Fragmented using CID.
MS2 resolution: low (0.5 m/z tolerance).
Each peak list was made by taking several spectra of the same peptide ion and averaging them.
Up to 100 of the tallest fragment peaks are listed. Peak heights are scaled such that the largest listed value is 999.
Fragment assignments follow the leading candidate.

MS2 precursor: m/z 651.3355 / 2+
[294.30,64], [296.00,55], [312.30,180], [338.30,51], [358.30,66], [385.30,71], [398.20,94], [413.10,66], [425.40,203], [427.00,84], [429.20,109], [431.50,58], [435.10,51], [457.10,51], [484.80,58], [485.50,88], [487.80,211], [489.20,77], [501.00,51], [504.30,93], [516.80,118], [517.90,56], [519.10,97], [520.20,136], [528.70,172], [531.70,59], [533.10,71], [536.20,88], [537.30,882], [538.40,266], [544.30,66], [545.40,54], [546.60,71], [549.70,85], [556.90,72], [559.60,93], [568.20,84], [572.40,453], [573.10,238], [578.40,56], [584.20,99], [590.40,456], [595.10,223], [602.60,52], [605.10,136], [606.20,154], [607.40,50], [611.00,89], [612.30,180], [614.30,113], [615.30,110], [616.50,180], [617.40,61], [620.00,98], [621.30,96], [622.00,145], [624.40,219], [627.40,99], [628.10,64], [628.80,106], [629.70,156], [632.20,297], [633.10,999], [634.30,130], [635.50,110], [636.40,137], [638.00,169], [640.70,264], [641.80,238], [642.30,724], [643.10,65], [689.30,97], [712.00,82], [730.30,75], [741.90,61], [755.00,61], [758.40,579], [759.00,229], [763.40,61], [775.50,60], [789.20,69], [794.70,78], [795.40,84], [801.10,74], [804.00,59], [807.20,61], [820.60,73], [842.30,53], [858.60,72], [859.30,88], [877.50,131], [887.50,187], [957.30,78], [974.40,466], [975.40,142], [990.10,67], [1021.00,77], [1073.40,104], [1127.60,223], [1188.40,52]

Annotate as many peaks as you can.
312.30 -> y2 +HR; 425.40 -> y3 +I; 572.40 -> y4 +F; 758.40 -> y5 +W; 887.50 -> y6 +E; 974.40 -> y7 +S; 487.80 -> y7++; 1073.40 -> y8 +V; 537.30 -> y8++; 595.10 -> y9++ +D; 544.30 -> b5; 730.30 -> b6 +W; 877.50 -> b7 +F; 1127.60 -> b9 +IH; 294.30 -> y2-H2O; 642.30 -> precursor-H2O++; 975.40 -> y7 M+1

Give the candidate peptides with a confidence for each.
1. LDVSEWFIHR, 99%

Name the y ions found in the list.
y2, y3, y4, y5, y6, y7, y8 and y9.

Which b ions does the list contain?
b5, b6, b7 and b9.

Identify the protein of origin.
Uncharacterized N-acetyltransferase C663.13c (SPCC663.13c, O74519), residues 115 to 124.